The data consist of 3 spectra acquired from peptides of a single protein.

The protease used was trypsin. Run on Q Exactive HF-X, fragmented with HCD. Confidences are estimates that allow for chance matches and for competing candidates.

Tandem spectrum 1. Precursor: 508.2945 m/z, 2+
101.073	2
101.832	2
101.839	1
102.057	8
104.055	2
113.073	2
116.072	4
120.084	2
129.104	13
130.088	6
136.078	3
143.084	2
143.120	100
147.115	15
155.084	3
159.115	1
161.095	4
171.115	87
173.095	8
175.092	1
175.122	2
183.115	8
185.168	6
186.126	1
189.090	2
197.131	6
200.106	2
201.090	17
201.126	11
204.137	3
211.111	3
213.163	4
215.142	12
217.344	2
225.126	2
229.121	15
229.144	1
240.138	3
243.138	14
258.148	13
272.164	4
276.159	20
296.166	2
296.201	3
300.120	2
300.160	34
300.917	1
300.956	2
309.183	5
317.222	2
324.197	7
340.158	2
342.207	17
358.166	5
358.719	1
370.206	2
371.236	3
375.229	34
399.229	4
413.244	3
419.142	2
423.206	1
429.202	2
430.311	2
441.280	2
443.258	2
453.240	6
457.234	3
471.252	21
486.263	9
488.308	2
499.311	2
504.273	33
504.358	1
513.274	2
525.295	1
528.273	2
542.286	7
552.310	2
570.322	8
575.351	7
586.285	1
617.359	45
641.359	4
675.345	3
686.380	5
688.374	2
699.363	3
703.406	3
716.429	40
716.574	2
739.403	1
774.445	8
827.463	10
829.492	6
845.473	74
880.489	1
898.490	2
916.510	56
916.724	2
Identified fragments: 147.12 y1 +K, 276.16 y2 +E, 375.23 y3 +V, 504.27 y4 +E, 617.36 y5 +I, 309.18 y5²⁺, 716.43 y6 +V, 358.72 y6²⁺, 845.47 y7 +E, 916.51 y8 +A, 171.12 b2 +VA, 300.16 b3 +E, 399.23 b4 +V, 641.36 b6 +IE, 129.10 y1-H2O, 130.09 y1-NH3, 258.15 y2-H2O, 486.26 y4-H2O, 827.46 y7-H2O, 143.12 a2, 272.16 a3, 371.24 a4, 173.10 internal-AE-CO, 185.17 internal-VI-CO, 201.09 internal-AE, 201.13 internal-EV-CO, 211.11 internal-EV-H2O, 213.16 internal-VI, 215.14 internal-IE-CO, 225.13 internal-IE-H2O, 229.12 internal-EV, 243.14 internal-IE, 324.20 internal-EVI-H2O, 340.16 internal-EVE-H2O, 342.21 internal-EVI, 358.17 internal-EVE, 413.24 internal-AEVI, 441.28 internal-VIEV, 471.25 internal-EVIE, 102.06 Imm-E
Leading candidate: VAEVIEVEK
Estimated confidence: 99%

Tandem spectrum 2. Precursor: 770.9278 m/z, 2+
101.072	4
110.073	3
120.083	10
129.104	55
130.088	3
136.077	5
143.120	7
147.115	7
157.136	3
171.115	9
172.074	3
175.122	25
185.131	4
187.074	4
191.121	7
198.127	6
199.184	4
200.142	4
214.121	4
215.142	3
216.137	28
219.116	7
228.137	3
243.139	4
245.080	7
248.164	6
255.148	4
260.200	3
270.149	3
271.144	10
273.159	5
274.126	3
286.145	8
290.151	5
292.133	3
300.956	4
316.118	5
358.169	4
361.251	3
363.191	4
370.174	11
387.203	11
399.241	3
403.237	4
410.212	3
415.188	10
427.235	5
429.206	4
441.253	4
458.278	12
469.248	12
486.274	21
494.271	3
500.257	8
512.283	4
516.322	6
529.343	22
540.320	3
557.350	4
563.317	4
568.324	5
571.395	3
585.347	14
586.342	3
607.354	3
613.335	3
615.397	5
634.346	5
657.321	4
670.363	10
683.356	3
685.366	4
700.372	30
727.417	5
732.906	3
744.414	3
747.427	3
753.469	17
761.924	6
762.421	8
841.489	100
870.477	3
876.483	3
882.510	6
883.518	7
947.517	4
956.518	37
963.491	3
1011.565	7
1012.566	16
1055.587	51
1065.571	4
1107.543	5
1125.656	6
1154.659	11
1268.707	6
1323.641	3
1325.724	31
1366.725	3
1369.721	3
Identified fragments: 175.12 y1 +R, 290.15 y2 +D, 403.24 y3 +I, 516.32 y4 +L, 615.40 y5 +V, 841.49 y7 +PE, 956.52 y8 +D, 1055.59 y9 +V, 1154.66 y10 +V, 1268.71 y11 +N, 1325.72 y12 +G, 727.42 y13²⁺ +K, 216.14 b2 +SK, 273.16 b3 +G, 387.20 b4 +N, 486.27 b5 +V, 585.35 b6 +V, 700.37 b7 +D, 198.13 b2-H2O, 255.15 b3-H2O, 370.17 b4-NH3, 469.25 b5-NH3, 458.28 a5, 557.35 a6, 761.92 prec-H2O²⁺, 762.42 prec-NH3²⁺, 172.07 internal-GN, 214.12 internal-NV, 271.14 internal-GNV, 399.24 internal-KGNV
Leading candidate: SKGNVVDPEVLIDR
Estimated confidence: 90%

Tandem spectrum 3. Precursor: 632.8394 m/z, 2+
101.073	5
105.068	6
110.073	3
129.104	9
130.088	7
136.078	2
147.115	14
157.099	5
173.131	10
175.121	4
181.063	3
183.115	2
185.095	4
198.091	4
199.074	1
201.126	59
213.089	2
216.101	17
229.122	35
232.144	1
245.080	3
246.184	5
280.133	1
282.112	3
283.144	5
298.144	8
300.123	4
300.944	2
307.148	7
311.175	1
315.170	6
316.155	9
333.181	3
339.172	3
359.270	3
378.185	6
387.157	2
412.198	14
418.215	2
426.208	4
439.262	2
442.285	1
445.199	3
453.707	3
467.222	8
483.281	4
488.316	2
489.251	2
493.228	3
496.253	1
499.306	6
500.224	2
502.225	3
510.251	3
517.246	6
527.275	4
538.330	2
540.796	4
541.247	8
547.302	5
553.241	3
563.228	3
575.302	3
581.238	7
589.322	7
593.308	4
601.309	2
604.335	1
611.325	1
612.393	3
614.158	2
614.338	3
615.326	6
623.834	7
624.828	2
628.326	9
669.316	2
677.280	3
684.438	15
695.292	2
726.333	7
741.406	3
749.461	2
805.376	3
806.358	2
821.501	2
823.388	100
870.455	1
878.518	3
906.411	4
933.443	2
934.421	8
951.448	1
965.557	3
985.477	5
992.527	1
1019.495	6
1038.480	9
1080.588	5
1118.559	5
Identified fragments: 147.12 y1 +K, 246.18 y2 +V, 359.27 y3 +L, 488.32 y4 +E, 684.44 y6 +PV, 821.50 y7 +H, 878.52 y8 +G, 965.56 y9 +S, 483.28 y9²⁺, 1080.59 y10 +D, 540.80 y10²⁺, 589.32 y11²⁺ +P, 185.10 b2 +SP, 300.12 b3 +D, 387.16 b4 +S, 581.24 b6 +GH, 906.41 b9 +PVE, 453.71 b9²⁺, 1019.50 b10 +L, 510.25 b10²⁺, 1118.56 b11 +V, 129.10 y1-H2O, 130.09 y1-NH3, 282.11 b3-H2O, 563.23 b6-H2O, 157.10 a2, 553.24 a6, 623.83 prec-H2O²⁺, 439.26 internal-PVEL, 538.33 internal-PVELV, 110.07 Imm-H
Leading candidate: SPDSGHPVELVK
Estimated confidence: 99%
Probably mixed in: DLSQPGQYAC(cam)K/2 at m/z 633.80, with 229.12 b2, 307.15 y2, 316.16 b3, 378.19 y3, 669.32 y5, 726.33 y6, 823.39 y7, 951.45 y8, 1038.48 y9

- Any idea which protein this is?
  Methionine--tRNA ligase (metS, A0A1D2KGM5, Brochothrix thermosphacta).

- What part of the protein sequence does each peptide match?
  SPDSGHPVELVK (158-169), SKGNVVDPEVLIDR (315-328), VAEVIEVEK (571-579).

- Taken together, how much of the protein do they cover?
  35 of 664 residues (5%).